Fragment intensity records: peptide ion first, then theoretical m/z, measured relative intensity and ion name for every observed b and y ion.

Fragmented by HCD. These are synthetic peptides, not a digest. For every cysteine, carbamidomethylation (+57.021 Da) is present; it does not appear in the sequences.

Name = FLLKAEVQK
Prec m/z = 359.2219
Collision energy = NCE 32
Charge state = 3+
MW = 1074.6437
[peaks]
147.11:20 y1
261.16:7 b2
275.17:20 y2
351.71:22 y6^2
374.24:30 b3
408.25:10 y7^2
503.28:15 y4
574.32:100 y5
702.41:60 y6
815.50:8 y7

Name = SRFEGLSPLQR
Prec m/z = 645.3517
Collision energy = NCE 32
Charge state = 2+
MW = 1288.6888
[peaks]
175.12:100 y1
244.14:21 b2
303.18:6 y2
389.20:3 b7^2
391.21:4 b3
416.26:2 y3
437.72:9 b8^2
513.31:29 y4
520.25:31 b4
558.30:2 b10^2
577.27:4 b5
601.84:5 y10^2
690.36:16 b6
770.45:70 y7
777.39:50 b7
899.49:31 y8
987.53:24 b9
1046.56:49 y9
1115.58:25 b10

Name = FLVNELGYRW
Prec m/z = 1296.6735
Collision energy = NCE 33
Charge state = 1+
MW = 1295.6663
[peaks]
205.10:4 y1
261.16:84 b2
360.23:23 b3
361.20:19 y2
474.27:22 b4
524.26:9 y3
581.28:25 y4
603.31:56 b5
694.37:100 y5
716.40:8 b6
773.42:7 b7
823.41:15 y6
936.48:5 b8
937.45:10 y7
1036.52:9 y8
1092.58:48 b9
1149.61:4 y9

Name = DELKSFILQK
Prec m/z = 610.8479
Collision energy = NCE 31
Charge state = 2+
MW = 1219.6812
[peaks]
147.11:100 y1
275.17:48 y2
358.16:14 b3
388.26:54 y3
486.26:19 b4
501.34:26 y4
573.29:14 b5
648.41:18 y5
720.36:32 b6
735.44:59 y6
833.44:81 b7
946.52:77 b8
1074.58:31 b9